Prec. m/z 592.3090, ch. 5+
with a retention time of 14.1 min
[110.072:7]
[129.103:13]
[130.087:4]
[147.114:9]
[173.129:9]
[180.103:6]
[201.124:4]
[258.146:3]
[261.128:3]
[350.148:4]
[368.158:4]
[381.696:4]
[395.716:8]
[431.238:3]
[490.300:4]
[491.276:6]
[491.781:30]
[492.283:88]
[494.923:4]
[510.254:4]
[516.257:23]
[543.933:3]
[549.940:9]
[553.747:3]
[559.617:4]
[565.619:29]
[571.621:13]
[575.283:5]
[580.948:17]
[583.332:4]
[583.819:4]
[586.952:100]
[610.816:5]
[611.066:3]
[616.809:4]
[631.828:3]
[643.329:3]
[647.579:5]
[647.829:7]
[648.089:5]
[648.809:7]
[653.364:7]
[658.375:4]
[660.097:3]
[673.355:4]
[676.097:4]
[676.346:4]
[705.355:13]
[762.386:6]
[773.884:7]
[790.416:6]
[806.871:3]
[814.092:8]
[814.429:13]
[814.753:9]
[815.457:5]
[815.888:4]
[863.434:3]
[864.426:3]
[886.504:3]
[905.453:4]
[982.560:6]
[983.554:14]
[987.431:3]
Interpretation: SGIIM[Oxidation]PDTAKEKPQEGEVVAVGPGKM[Oxidation]EK (0.60)
Observed mass: 2956.509 Da
Explained peaks:
  129.103 y1-H2O
  130.087 y1-NH3
  147.114 y1
  258.146 b3
  381.696 y7(2+)
  643.329 y18(3+)
  762.386 y7
  814.092 y23(3+)
  814.429 y23(3+) iso1
Apparently also in the isolation window: ETHLM[Oxidation]MLDHYSQKK (3+, m/z 592.95): b3 368.158, y4 490.300, y5 653.364, y7 905.453, b8 987.431

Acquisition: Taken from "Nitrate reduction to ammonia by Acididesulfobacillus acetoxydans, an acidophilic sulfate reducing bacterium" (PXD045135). Sampled organism(s): Acididesulfobacillus acetoxydans. Experimental condition: strain: DSM 29876; material: cells; medium: anoxic basal medium with glycerol and yeast extract; time: mid-exponential phase; treatment: sulfate as electron acceptor (20 mM sulfate). Proteolysis was carried out with trypsin. The instrument was Orbitrap Exploris 480, and the fragmentation method was HCD.